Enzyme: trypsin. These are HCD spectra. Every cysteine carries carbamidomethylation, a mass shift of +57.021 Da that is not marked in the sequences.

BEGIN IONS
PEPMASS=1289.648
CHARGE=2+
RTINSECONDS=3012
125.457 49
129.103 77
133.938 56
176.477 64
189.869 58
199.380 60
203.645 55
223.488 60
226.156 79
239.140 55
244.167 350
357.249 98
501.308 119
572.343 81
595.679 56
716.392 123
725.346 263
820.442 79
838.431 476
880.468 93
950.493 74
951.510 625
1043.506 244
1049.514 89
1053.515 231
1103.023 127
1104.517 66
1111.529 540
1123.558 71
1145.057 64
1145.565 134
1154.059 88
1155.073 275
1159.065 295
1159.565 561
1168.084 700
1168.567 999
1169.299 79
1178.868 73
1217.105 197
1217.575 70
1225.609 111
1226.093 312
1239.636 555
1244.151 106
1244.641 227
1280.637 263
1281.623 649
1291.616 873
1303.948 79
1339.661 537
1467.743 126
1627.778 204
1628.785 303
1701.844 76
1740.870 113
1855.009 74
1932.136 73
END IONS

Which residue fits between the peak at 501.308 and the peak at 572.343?
Spacing 71.035 -> alanine (A), residue mass 71.037.

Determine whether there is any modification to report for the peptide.
No modifications to list.

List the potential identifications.
KGEICHLLCKPEYAYGSAGSLPK 0.99

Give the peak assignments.
* 129.103 = y1-18
* 226.156 = y2-18
* 244.167 = y2
* 357.249 = y3
* 501.308 = y5
* 572.343 = y6
* 716.392 = y8
* 725.346 = b6
* 838.431 = b7
* 950.493 = y10
* 951.510 = b8
* 1103.023 = b20-17^2
* 1111.529 = b9
* 1123.558 = y20-18^2
* 1159.065 = b21-18^2
* 1159.565 = b21-17^2
* 1168.084 = b21^2
* 1217.105 = y22-17^2
* 1225.609 = y22^2
* 1239.636 = b10
* 1280.637 = parent-18^2
* 1339.661 = y13
* 1467.743 = y14
* 1627.778 = y15
* 1628.785 = b13
* 1740.870 = y16

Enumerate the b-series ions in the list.
b6, b7, b8, b9, b10, b13 and b21.

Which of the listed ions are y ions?
y2, y3, y5, y6, y8, y10, y13, y14, y15, y16 and y22.

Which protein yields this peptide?
Peptidyl-prolyl cis-trans isomerase FKBP5 (FKBP5, Q13451), residues 99 to 121.

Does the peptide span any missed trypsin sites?
The enzyme failed to cut after K1, giving a count of 1.